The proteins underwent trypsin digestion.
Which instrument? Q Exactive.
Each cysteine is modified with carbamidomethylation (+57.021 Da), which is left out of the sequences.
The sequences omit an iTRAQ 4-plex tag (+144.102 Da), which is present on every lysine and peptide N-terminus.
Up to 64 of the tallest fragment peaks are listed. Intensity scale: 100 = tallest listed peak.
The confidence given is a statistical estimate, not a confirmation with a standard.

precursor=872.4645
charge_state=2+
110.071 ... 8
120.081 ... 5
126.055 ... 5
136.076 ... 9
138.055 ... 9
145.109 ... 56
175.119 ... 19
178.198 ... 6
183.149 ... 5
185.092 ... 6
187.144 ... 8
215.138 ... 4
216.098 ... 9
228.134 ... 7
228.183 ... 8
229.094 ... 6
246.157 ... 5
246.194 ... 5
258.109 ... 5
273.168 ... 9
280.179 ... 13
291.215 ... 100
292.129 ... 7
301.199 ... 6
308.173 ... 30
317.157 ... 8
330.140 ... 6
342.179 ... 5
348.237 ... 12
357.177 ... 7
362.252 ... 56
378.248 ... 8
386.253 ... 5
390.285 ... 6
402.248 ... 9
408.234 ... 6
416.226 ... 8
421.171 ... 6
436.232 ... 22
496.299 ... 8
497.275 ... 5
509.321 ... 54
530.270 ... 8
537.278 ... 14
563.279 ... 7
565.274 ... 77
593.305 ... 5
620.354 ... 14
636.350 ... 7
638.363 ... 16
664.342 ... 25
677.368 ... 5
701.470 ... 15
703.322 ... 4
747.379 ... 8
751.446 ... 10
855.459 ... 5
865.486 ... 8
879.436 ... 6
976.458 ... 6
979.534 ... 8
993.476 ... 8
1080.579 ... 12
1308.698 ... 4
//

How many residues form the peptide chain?
It contains 12 residues.

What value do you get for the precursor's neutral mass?
1742.914 Da; that is (m/z − 1.00728) times 2.

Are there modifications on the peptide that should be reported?
Nope.

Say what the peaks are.
120.08 [imm F]; 136.08 [imm Y]; 145.11 [intact tag]; 216.10 [int(TN)]; 228.13 [int(NL)]; 229.09 [int(NN)]; 258.11 [int(QE)]; 280.18 [a1+]; 291.22 [y1+]; 308.17 [b1+]; 330.14 [int(TNN)]; 342.18 [int(NNL)]; 357.18 [int(QEV)]; 362.25 [y2+]; 408.23 [a2+]; 436.23 [b2+]; 509.32 [y3+]; 537.28 [a3+]; 565.27 [b3+]; 620.35 [y4-H2O+]; 636.35 [a4+]; 638.36 [y4+]; 664.34 [b4+]; 747.38 [b5-H2O+]; 751.45 [y5+]; 865.49 [y6+]; 879.44 [b6+]; 976.46 [b7-NH3+]; 979.53 [y7+]; 993.48 [b7+]; 1080.58 [y8+]; 1308.70 [y10+]

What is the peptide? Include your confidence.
{"YQEVTNNLEFAK": 0.99}

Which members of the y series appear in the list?
y1, y2, y3, y4, y5, y6, y7, y8 and y10.

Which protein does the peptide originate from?
Caprin-1 (Caprin1, Q60865), residues 97 to 108.

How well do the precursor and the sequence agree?
Referenced to the computed m/z of 872.4614, the error is +3.5 ppm.

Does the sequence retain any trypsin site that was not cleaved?
No site was missed.